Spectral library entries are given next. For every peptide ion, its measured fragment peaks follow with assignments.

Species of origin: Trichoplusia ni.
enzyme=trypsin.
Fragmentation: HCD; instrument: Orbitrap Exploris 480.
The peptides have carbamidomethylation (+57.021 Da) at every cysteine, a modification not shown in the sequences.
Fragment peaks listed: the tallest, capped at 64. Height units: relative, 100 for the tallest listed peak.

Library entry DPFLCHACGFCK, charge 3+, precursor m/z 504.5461
120.0807:67 "F immonium"
126.0549:42
129.1021:25 "y1-18"
130.0861:12 "y1-17"
133.0430:37 "C(cam) immonium"
143.0814:23
147.1127:20 "y1"
155.0996:12
167.1176:12
181.1152:25
183.1489:22
185.0918:59 "a2"
195.1126:43
211.1439:10
213.0865:19 "b2"
217.1333:14
217.6231:23
227.1172:10
229.6416:11
233.1646:19
243.6387:87
255.1125:23
266.1496:18
292.1652:55
298.0967:17
307.1430:25 "y2"
314.1572:9
337.1869:43
341.1930:11
389.2179:100
434.2392:45
440.1829:28 "y7^2"
466.5376:9
486.2708:19
489.2827:9
498.2901:10
499.3340:41
511.2334:13 "y4"
520.1985:44 "y8^2"
531.2940:12
537.8092:17
546.3133:12
546.8164:36
576.7399:33 "y9^2"
595.2917:16
595.3457:9
595.7971:33
596.3022:33
644.3314:11
644.8273:17
650.2747:32 "y10^2"
671.2643:31 "y5"
693.3547:9
742.3015:43 "y6"
784.4291:10
785.4332:11
846.3383:10
879.3592:31 "y7"
898.5174:9
994.5636:14
995.5757:21
1039.3909:16 "y8"
1092.6238:11
1093.5459:11
Confidence: 99%

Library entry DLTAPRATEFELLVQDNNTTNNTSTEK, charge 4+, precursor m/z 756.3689
120.0808:20 "F immonium"
129.1027:5 "y1-18"
185.1650:8 "internal LV-28"
200.2161:4
201.1232:100 "a2"
205.3428:4
213.1598:6 "internal LV"
227.1740:6 "internal LL"
228.1334:9 "internal VQ"
229.1178:31 "b2"
244.0923:7 "internal QD"
249.2422:5
259.1382:4
312.1561:12 "b3-18"
330.1667:10 "b3"
343.1626:6 "internal VQD"
377.2017:11 "y3"
427.1587:5
464.2359:16 "y4"
502.2464:6
549.7841:6
558.7910:10
565.2853:7 "y5"
607.2961:11 "b11-18^2"
616.2974:10 "b11^2"
663.8384:7 "b12-18^2"
673.3440:8
679.3256:9 "y6"
707.7944:5
708.2853:6
716.3023:8
724.8183:7 "y13-18^2"
793.3691:23 "y7"
831.3991:17
894.4149:26 "y8"
944.4905:8
955.4860:17 "b9"
995.4665:18 "y9"
996.4578:8
1003.4869:21
1057.5737:6
1091.4985:8 "y10-18"
1102.5536:9 "b10"
1103.5427:9
1109.5139:11 "y10"
1116.5641:15
1223.5485:7 "y11"
1229.6542:14
1231.5946:47 "b11"
1321.5668:6 "y12-17"
1338.5808:14 "y12"
1344.6805:16 "b12"
1432.5912:8
1457.7871:8
1466.6570:8
1557.8433:8
2407.4365:6
2729.5413:5
Confidence: 99%